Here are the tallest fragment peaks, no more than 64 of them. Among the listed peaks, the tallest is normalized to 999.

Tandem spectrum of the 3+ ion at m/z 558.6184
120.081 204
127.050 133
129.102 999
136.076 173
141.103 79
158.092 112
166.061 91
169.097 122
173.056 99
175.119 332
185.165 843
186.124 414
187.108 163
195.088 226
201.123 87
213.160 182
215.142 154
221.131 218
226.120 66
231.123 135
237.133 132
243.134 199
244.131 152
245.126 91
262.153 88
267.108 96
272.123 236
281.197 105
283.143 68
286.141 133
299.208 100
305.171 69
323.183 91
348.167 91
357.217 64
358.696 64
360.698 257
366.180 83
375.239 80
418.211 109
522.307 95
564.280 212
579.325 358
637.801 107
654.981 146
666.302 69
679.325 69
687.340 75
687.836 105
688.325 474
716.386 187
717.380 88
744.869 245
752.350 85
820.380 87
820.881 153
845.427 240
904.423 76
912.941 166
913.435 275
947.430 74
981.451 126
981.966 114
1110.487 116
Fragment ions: imm F (120.081), imm Y (136.076), b3-H2O++ (141.103), y1-NH3 (158.092), b2-NH3 (169.097), y1 (175.119), b2 (186.124), b3-H2O (281.197), b3 (299.208), y6++ (360.698), y7++ (418.211), y10++ (637.801), y11-H2O++ (679.325), y11++ (688.325), y12++ (744.869), y8-NH3 (947.430), y9-NH3 (1110.487)
Possible identities: {"GKITFYEDRGFQGR": "almost certain, 99%"}
Chemical formula: C75H112N22O22
Intensity explained: 28%
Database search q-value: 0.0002
Observed mass: 1672.833 Da
Residues whose order the peaks leave open: G1-K2, F5-E7, R9-G13

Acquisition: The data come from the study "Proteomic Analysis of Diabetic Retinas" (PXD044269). Species sampled: Mus musculus. Recorded for this sample: strain: C57BL/6J; material: retina; extract: global proteome (no glycan enrichment). Digestion: trypsin. The instrument was LTQ Orbitrap Velos, and the fragmentation method was HCD.